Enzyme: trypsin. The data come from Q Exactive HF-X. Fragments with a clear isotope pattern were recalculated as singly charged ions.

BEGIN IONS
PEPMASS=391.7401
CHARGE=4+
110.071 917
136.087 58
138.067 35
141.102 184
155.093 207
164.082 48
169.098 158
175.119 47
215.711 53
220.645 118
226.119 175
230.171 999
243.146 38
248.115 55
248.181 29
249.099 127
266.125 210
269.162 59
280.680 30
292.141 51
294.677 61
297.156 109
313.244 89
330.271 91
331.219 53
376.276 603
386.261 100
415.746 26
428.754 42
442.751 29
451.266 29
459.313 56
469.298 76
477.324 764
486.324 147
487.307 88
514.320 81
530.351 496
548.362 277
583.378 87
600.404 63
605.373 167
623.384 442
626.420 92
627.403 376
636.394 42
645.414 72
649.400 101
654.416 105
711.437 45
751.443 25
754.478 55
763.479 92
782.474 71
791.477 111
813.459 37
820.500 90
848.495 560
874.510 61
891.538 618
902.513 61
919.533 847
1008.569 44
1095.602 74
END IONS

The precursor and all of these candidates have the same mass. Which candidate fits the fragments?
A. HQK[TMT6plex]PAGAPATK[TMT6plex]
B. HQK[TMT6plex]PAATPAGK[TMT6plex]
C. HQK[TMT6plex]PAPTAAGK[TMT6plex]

A, peptide HQK[TMT6plex]PAGAPATK[TMT6plex].

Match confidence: 0.99
Peak assignments: 230.17 (whole tag), 110.07 (imm H), 919.53 (b7), 477.32 (y2), 891.54 (a7), 376.28 (y1), 848.50 (b6), 530.35 (y3-H2O), 623.38 (b3), 627.40 (y4-H2O), 548.36 (y3), 266.13 (b2), 141.10 (int PA-CO), 226.12 (int PAG), 605.37 (b3-H2O), 169.10 (int PA), 486.32 (int QK[TMT6plex]), 249.10 (b2-NH3), 791.48 (b5), 297.16 (int PAGA), 654.42 (int QK[TMT6plex]PA), 763.48 (a5), 820.50 (a6), 583.38 (int QK[TMT6plex]P), 645.41 (y4), 782.47 (precursor++), 902.51 (b7-NH3), 459.31 (y2-H2O), 248.12 (b2-H2O), 451.27 (b7-H2O++), 415.75 (b6-H2O++)